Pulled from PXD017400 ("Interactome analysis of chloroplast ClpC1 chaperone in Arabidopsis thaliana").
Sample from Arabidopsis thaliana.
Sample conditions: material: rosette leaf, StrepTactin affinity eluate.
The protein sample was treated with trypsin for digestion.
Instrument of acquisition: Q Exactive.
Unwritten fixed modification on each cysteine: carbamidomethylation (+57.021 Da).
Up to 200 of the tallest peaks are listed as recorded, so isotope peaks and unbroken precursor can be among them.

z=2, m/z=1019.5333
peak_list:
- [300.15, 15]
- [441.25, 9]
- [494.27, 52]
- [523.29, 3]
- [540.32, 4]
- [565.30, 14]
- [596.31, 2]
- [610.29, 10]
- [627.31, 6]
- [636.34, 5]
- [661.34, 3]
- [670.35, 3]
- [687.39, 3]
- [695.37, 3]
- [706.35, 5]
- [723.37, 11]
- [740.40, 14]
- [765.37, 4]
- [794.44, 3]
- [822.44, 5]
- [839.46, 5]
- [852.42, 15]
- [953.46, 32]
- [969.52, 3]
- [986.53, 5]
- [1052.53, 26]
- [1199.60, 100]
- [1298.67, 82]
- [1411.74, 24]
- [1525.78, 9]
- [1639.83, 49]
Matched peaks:
494.27 y4
565.30 y5
636.34 y6
765.37 y7
852.42 y8
953.46 y9
1052.53 y10
1199.60 y11
1298.67 y12
1411.74 y13
1525.78 y14
1639.83 y15
300.15 b3
627.31 b6
740.40 b7
839.46 b8
986.53 b9
610.29 b6-NH3
723.37 b7-NH3
822.44 b8-NH3
969.52 b9-NH3
441.25 internal-VNNL
Likeliest peptide: AEVVNNLVFVTSEAAPYSK - firm
Mods: none | Error: +5.0 ppm | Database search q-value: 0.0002 | Order taken from the database: A1-V3, P16-K19